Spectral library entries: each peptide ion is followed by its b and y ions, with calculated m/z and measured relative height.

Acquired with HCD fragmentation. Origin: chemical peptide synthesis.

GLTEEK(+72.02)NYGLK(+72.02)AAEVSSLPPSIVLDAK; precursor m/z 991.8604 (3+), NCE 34
147.1128 | 0.03 y(1)
171.1128 | 0.01 b(2)
218.1499 | 0.01 y(2)
272.1605 | 0.07 b(3)
273.1683 | 0.01 y(5)^2
470.2791 | 0.02 y(9)^2
545.3293 | 0.42 y(5)
663.3874 | 0.01 y(13)^2
745.4454 | 0.03 y(7)
842.4982 | 0.07 y(8)
939.5510 | 1.00 y(9)

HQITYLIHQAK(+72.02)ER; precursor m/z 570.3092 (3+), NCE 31
175.1190 | 1.00 y(1)
266.1248 | 0.13 b(2)
304.1616 | 0.15 y(2)
379.2088 | 0.08 b(3)
420.7198 | 0.22 y(6)^2
477.2618 | 0.07 y(7)^2
503.7771 | 0.02 b(8)^2
504.2776 | 0.17 y(3)
567.8063 | 0.03 b(9)^2
575.3148 | 0.34 y(4)
615.3355 | 0.04 y(9)^2
643.3198 | 0.04 b(5)
665.8593 | 0.02 y(10)^2
703.3734 | 0.56 y(5)
703.3830 | 0.56 b(11)^2
722.4014 | 0.16 y(11)^2
756.4039 | 0.14 b(6)
786.4307 | 0.17 y(12)^2
840.4323 | 0.19 y(6)
869.4880 | 0.15 b(7)
953.5163 | 0.03 y(7)
1066.6003 | 0.01 y(8)
1330.7114 | 0.02 y(10)

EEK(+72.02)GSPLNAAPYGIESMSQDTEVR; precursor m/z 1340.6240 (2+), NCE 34
175.1190 | 0.18 y(1)
274.1874 | 0.21 y(2)
403.2299 | 0.09 y(3)
459.2086 | 0.16 b(3)
504.2776 | 0.57 y(4)
603.2620 | 0.07 b(5)
619.3046 | 0.13 y(5)
834.3952 | 0.18 y(7)
965.4357 | 0.11 y(8)
998.4789 | 0.09 b(9)
1052.4677 | 0.33 y(9)
1181.5103 | 0.27 y(10)
1351.6158 | 0.16 y(12)
1611.7319 | 1.00 y(14)
1682.7690 | 0.27 y(15)
1753.8062 | 0.10 y(16)

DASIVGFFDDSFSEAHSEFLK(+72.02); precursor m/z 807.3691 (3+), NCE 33
110.0706 | 0.09 y(1)^2
187.0713 | 0.56 b(2)
274.1034 | 1.00 b(3)
387.1874 | 0.30 b(4)
486.2558 | 0.07 b(5)
608.3290 | 0.12 y(4)
695.3610 | 0.29 y(5)
734.8332 | 0.11 y(12)^2
792.3466 | 0.11 y(13)^2
832.4199 | 0.36 y(6)
865.8809 | 0.22 y(14)^2
903.4570 | 0.28 y(7)
939.4150 | 0.08 y(15)^2
967.9258 | 0.21 y(16)^2
1017.4600 | 0.14 y(17)^2
1032.4996 | 0.18 y(8)
1119.5317 | 0.58 y(9)
1266.6001 | 0.27 y(10)
1353.6321 | 0.27 y(11)
1468.6591 | 0.18 y(12)
1583.6860 | 0.24 y(13)
1730.7544 | 0.13 y(14)

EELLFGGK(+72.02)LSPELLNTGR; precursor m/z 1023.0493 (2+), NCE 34
175.1190 | 0.21 y(1)
232.1404 | 0.05 y(2)
259.0925 | 0.51 b(2)
333.1881 | 0.05 y(3)
372.1765 | 0.39 b(3)
447.2310 | 0.17 y(4)
485.2606 | 0.10 b(4)
530.2897 | 0.05 b(9)^2
560.3151 | 0.12 y(5)
673.3992 | 0.13 y(6)
802.4418 | 0.03 y(7)
899.4945 | 0.70 y(8)
946.4880 | 0.05 b(8)
986.5266 | 0.76 y(9)
1099.6106 | 0.54 y(10)
1299.7267 | 0.14 y(11)
1356.7482 | 0.28 y(12)
1413.7697 | 1.00 y(13)
1560.8380 | 0.56 y(14)
1673.9221 | 0.07 y(15)
1787.0061 | 0.02 y(16)

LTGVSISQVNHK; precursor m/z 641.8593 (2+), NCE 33
147.1128 | 0.03 y(1)
215.1390 | 0.27 b(2)
272.1605 | 0.15 b(3)
284.1717 | 0.12 y(2)
356.6905 | 0.03 y(6)^2
371.2289 | 0.05 b(4)
398.2146 | 0.18 y(3)
413.2325 | 0.03 y(7)^2
456.7485 | 0.13 y(8)^2
458.2609 | 0.04 b(5)
497.2831 | 0.10 y(4)
506.2827 | 0.04 y(9)^2
534.7935 | 0.13 y(10)^2
568.8066 | 0.01 b(11)^2
571.3450 | 0.01 b(6)
585.3173 | 0.12 y(11)^2
625.3416 | 0.08 y(5)
658.3770 | 0.01 b(7)
712.3737 | 0.61 y(6)
786.4356 | 0.01 b(8)
825.4577 | 0.26 y(7)
885.5040 | 0.01 b(9)
912.4897 | 1.00 y(8)
1011.5582 | 0.07 y(9)
1068.5796 | 0.48 y(10)
1136.6058 | 0.01 b(11)
1169.6273 | 0.09 y(11)

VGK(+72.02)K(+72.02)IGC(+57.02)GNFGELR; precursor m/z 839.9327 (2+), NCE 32
175.1190 | 0.83 y(1)
288.2030 | 0.25 y(2)
357.2133 | 1.00 b(3)
417.2456 | 0.04 y(3)
472.7471 | 0.02 b(8)^2
474.2671 | 0.16 y(4)
476.7189 | 0.01 y(8)^2
557.3293 | 0.54 b(4)
621.3355 | 0.18 y(5)
631.8135 | 0.02 b(11)^2
670.4134 | 0.10 b(5)
727.4349 | 0.03 b(6)
735.3784 | 0.14 y(6)
790.3985 | 0.01 y(13)^2
792.3999 | 0.28 y(7)
944.4870 | 0.01 b(8)
1009.4520 | 0.24 y(9)
1205.5983 | 0.04 b(10)
1322.6521 | 0.01 y(11)
1579.7897 | 0.01 y(13)

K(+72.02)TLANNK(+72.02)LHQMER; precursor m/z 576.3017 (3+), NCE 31
175.1190 | 1.00 y(1)
300.6712 | 0.05 b(5)^2
302.1711 | 0.48 b(2)
304.1616 | 0.08 y(2)
350.6634 | 0.05 y(5)^2
407.2054 | 0.04 y(6)^2
415.2551 | 0.09 b(3)
435.2020 | 0.51 y(3)
457.7507 | 0.10 b(7)^2
507.2635 | 0.06 y(7)^2
563.2606 | 0.34 y(4)
564.2849 | 0.25 y(8)^2
600.3351 | 0.10 b(5)
621.3064 | 0.49 y(9)^2
656.8250 | 0.32 y(10)^2
700.3195 | 0.29 y(5)
712.3718 | 0.15 b(11)^2
713.3670 | 0.90 y(11)^2
714.3781 | 0.31 b(6)
763.8908 | 0.29 y(12)^2
813.4036 | 0.25 y(6)
914.4942 | 0.03 b(7)
1013.5197 | 0.14 y(7)
1127.5626 | 0.05 y(8)
1312.6427 | 0.03 y(10)

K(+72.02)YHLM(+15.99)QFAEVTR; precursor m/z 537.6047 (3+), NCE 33
175.1190 | 1.00 y(1)
276.1666 | 0.22 y(2)
375.2350 | 0.24 y(3)
381.1862 | 0.08 b(5)^2
445.2155 | 0.06 b(6)^2
499.2422 | 0.16 y(8)^2
501.2456 | 0.17 b(3)
504.2776 | 0.28 y(4)
518.7497 | 0.05 b(7)^2
554.2682 | 0.29 b(8)^2
575.3148 | 0.43 y(5)
614.3297 | 0.08 b(4)
624.3137 | 0.21 y(10)^2
722.3832 | 0.58 y(6)
761.3651 | 0.19 b(5)
850.4418 | 0.06 y(7)
889.4236 | 0.17 b(6)
1036.4921 | 0.04 b(7)

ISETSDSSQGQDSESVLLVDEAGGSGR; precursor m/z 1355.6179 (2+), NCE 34
175.1190 | 0.95 y(1)
748.3220 | 0.90 y(8)
847.3904 | 0.85 y(9)
960.4745 | 1.00 y(10)
1073.5586 | 0.61 y(11)

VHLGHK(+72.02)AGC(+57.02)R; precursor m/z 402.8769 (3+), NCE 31
175.1190 | 0.62 y(1)
237.1346 | 1.00 b(2)
350.2187 | 0.11 b(3)
372.7112 | 0.20 b(6)^2
400.6952 | 0.08 y(6)^2
407.2401 | 0.07 b(4)
408.2298 | 0.11 b(7)^2
429.2060 | 0.81 y(7)^2
436.7405 | 0.01 b(8)^2
516.7558 | 0.09 b(9)^2
857.4047 | 0.04 y(7)

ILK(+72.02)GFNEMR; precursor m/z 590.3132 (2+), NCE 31
175.1190 | 0.26 y(1)
227.1754 | 0.18 b(2)
275.1261 | 0.01 y(4)^2
306.1594 | 0.15 y(2)
427.2915 | 0.14 b(3)
435.2020 | 0.03 y(3)
477.2291 | 0.32 y(7)^2
484.3130 | 0.02 b(4)
533.7711 | 0.19 y(8)^2
549.2449 | 0.11 y(4)
631.3813 | 0.01 b(5)
696.3134 | 0.13 y(5)
745.4243 | 0.01 b(6)
753.3348 | 0.95 y(6)
953.4509 | 1.00 y(7)
1066.5350 | 0.15 y(8)

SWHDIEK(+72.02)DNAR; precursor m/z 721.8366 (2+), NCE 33
175.1190 | 0.13 y(1)
246.1561 | 0.03 y(2)
274.1186 | 0.05 b(2)
360.1990 | 0.21 y(3)
411.1775 | 0.19 b(3)
475.2259 | 0.07 y(4)
526.2045 | 0.22 b(4)
585.2809 | 0.96 y(9)^2
639.2885 | 0.05 b(5)
675.3420 | 0.21 y(5)
678.3206 | 0.02 y(10)^2
768.3311 | 0.03 b(6)
804.3846 | 0.37 y(6)
917.4687 | 0.52 y(7)
968.4472 | 0.02 b(7)
1032.4956 | 1.00 y(8)
1083.4741 | 0.02 b(8)
1169.5546 | 0.28 y(9)